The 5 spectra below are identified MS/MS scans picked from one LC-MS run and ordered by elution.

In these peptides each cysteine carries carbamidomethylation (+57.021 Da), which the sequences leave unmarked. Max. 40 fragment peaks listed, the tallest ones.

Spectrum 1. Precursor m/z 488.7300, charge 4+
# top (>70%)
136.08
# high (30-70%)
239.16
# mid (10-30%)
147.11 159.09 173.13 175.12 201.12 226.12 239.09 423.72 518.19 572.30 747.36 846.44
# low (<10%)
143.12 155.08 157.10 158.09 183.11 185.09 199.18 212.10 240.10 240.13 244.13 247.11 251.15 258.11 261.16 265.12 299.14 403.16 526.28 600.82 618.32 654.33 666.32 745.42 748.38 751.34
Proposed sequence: QEYDESGPSIVHRKCF (0.90)
Chemical formula: C84H126N24O28S | Precursor mass error: +0.8 ppm | Measured neutral mass: 1950.891 Da
Identified fragments: 136.08: immonium Y | 240.10: b2-H2O+ | 258.11: b2+ | 403.16: b3-H2O+ | 423.72: y6++ | 518.19: b4-H2O+ | 572.30: y9++ | 600.82: y10++ | 747.36: y5+ | 846.44: y6+

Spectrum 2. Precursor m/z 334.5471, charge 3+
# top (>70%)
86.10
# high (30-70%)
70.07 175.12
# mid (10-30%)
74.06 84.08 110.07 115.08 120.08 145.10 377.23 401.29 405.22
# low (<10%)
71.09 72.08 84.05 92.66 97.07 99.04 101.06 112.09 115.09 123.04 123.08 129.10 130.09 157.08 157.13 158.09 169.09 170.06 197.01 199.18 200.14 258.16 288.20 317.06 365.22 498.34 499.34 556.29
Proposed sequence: RTFPVLLR (0.98)
Chemical formula: C47H80N14O10 | Precursor mass error: +1.3 ppm | Source protein: DNA-dependent protein kinase catalytic subunit (PRKDC, P78527) | Taxon: Homo sapiens | Measured neutral mass: 1000.619 Da
Identified fragments: 70.07: immonium P | 72.08: immonium V | 74.06: immonium T | 86.10: immonium L/I | 112.09: immonium R-NH3 | 120.08: immonium F | 158.09: y1-NH3+ | 175.12: y1+ | 258.16: b2+ | 288.20: y2+ | 377.23: a3+ | 401.29: y3+ | 405.22: b3+

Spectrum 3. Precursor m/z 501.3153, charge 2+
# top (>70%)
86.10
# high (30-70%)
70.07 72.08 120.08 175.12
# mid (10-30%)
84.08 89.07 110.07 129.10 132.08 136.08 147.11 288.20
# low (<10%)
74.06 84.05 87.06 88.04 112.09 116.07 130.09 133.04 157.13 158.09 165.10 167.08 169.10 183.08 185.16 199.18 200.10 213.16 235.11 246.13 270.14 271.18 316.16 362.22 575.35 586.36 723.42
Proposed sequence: RTFPVLLR (0.90)
Chemical formula: C47H80N14O10 | Precursor mass error: -2.1 ppm | Source protein: DNA-dependent protein kinase catalytic subunit (PRKDC, P78527) | Taxon: Homo sapiens | Measured neutral mass: 1000.616 Da
Identified fragments: 70.07: immonium P | 72.08: immonium V | 74.06: immonium T | 86.10: immonium L/I | 112.09: immonium R-NH3 | 120.08: immonium F | 158.09: y1-NH3+ | 175.12: y1+ | 185.16: internal VL-CO | 213.16: internal VL | 271.18: y2-NH3+ | 288.20: y2+

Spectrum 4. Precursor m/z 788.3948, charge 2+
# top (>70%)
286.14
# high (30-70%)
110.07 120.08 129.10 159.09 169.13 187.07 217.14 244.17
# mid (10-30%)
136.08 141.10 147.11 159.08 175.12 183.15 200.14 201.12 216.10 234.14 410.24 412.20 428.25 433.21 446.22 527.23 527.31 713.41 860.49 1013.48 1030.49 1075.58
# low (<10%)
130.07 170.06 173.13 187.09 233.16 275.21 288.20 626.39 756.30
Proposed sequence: DAVFIPAGWDNDKK (0.90)
Chemical formula: C72H106N18O22 | Precursor mass error: +1.4 ppm | Source protein: Cytoplasmic dynein 1 light intermediate chain 1 (DYNC1LI1, Q9Y6G9) | Taxon: Homo sapiens | Measured neutral mass: 1574.775 Da
Identified fragments: 120.08: immonium F | 129.10: y1-H2O+ | 147.11: y1+ | 159.08: a2+ | 159.09: immonium W | 187.07: b2+ | 275.21: y2+ | 286.14: b3+ | 412.20: internal PAGW | 433.21: b4+ | 527.23: internal PAGWD | 1013.48: y9-NH3+ | 1030.49: y9+

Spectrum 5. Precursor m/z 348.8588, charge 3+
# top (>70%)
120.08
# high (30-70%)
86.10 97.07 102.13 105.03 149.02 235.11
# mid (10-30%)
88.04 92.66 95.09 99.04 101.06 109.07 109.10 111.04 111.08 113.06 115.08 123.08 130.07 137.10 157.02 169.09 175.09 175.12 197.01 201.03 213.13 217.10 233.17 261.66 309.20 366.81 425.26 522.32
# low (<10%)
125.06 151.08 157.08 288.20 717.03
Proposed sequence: DFLFPHLR (0.95)
Chemical formula: C51H73N13O11 | Precursor mass error: -0.6 ppm | Source protein: Rab3 GTPase-activating protein non-catalytic subunit (RAB3GAP2, Q9H2M9) | Taxon: Homo sapiens | Measured neutral mass: 1043.555 Da
Identified fragments: 86.10: immonium L/I | 88.04: a1+ | 120.08: immonium F | 175.12: y1+ | 213.13: y3++ | 235.11: a2+ | 261.66: y4++ | 288.20: y2+ | 425.26: y3+ | 522.32: y4+

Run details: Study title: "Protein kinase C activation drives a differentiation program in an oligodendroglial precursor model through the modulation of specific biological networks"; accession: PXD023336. Taxonomy: Homo sapiens. The sample: strain: MO3.13 oligodendroglial cell line; material: cells; treatment: untreated control; medium: DMEM high glucose with 10% FBS. For digestion, trypsin was used. Instrument: Q Exactive (fragmentation by HCD).